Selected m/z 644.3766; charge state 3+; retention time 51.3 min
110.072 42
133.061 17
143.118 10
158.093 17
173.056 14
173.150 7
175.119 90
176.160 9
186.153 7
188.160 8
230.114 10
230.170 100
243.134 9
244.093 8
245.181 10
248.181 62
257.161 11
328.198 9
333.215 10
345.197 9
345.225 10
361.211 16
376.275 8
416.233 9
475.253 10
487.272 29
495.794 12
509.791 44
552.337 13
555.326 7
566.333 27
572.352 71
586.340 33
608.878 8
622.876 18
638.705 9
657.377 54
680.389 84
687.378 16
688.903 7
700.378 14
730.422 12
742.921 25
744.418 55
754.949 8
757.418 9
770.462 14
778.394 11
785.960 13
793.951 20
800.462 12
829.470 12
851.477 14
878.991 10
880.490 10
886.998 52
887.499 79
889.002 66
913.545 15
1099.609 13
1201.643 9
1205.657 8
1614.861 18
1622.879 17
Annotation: 175.119 y1 +R, 345.225 y3 +AV, 572.352 y5 +QV, 687.378 y6 +D, 800.462 y7 +I, 913.545 y8 +L, 1099.609 y10 +GE, 785.960 y12++ +NK[TMT6plex], 361.211 b1 +[TMT6plex]-M, 475.253 b2 +N, 509.791 b5++ +K[TMT6plex]GE, 566.333 b6++ +L, 622.876 b7++ +I, 680.389 b8++ +D, 744.418 b9++ +Q, 793.951 b10++ +V, 829.470 b11++ +A, 158.093 y1-NH3, 257.161 y2-NH3, 328.198 y3-NH3, 555.326 y5-NH3, 333.215 a1, 638.705 p-NH3+++, 243.134 internal EL, 244.093 internal DQ, 230.170 whole tag
Leading candidate: [TMT6plex]-MNK[TMT6plex]GELIDQVAVR (high, 99%)
Mods: a TMT 6/10/11-plex tag on the N-terminus and a TMT 6/10/11-plex tag on K3
Elemental formula: C78[13C]8H149N21[15N]2O24S
Monoisotopic mass: 1930.1076 Da
Precursor error: +0.2 ppm
Intensity explained: 48%
Backbone bonds with an ion: 11 of 12
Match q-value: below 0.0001
Residues whose order the peaks leave open: G4-E5

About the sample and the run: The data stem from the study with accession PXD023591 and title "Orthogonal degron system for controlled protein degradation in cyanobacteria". Organism: Synechococcus elongatus PCC 7942 = FACHB-805. The sample: strain: PCC 7942; method: TMT labelling, nanoLC-MS/MS Q Exactive HF-X, HCD DDA; mixed conditions: uninduced, 2 h induced, 4 h induced degron system (3 replicates each). Digested with trypsin.